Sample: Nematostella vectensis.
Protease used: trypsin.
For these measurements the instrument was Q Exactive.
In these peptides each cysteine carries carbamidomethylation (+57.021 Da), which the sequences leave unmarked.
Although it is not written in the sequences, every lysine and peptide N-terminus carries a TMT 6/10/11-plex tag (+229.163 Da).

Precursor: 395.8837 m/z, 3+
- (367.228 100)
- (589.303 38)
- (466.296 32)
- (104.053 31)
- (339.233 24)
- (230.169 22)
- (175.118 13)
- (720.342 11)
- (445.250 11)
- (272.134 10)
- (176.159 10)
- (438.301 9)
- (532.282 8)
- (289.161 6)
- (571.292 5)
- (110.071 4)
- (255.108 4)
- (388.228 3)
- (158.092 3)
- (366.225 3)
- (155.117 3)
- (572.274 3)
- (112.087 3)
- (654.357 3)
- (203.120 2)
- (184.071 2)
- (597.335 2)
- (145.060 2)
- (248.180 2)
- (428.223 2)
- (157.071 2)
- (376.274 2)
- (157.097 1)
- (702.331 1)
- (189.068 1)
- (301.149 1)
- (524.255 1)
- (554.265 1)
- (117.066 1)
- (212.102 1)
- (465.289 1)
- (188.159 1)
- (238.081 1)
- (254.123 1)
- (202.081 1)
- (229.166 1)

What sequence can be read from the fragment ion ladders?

The 3+ precursor ion, m/z 395.8837, has neutral mass 1184.629 Da.

Reading the y ions from the C-terminus, with water plus a proton (19.018) as the start:
y1 175.118: +156.100 = R
y2 289.161: +114.043 = N
y3 388.228: +99.067 = V
y4 445.250: +57.022 = G
y5 532.282: +87.032 = S
y6 589.303: +57.021 = G
y7 720.342: +131.039 = M
Whole peptide (MH+) minus the last y ion: 465.29 = a gap that may be H + V, after taking off the terminal +229.16 (this step gives no order)

The b ions, taken from the N-terminus, build up from a proton (1.007):
b1 367.228: +366.221 = H with the terminal +229.16
b2 466.296: +99.068 = V
b3 597.335: +131.039 = M
b4 654.357: +57.022 = G

The spectrum matches HVMGSGVNR, whose calculated mass is 1184.629 Da.

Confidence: 99%
Ions assigned:
- y1, 175.12
- y2, 289.16
- y3, 388.23
- y4, 445.25
- y5, 532.28
- y6, 589.30
- y7, 720.34
- b1, 367.23
- b2, 466.30
- b3, 597.34
- b4, 654.36
- y1-17, 158.09
- y2-17, 272.13
- y4-17, 428.22
- y6-18, 571.29
- y6-17, 572.27
- y7-18, 702.33
- a1, 339.23
- a2, 438.30
- internal GS-28, 117.07
- internal GS, 145.06
- internal GV, 157.10
- internal GSG-18, 184.07
- internal MG, 189.07
- internal GSG, 202.08
- internal GSGV, 301.15
- immonium M, 104.05
- immonium H, 110.07
- immonium R-17, 112.09
- tag ion, 230.17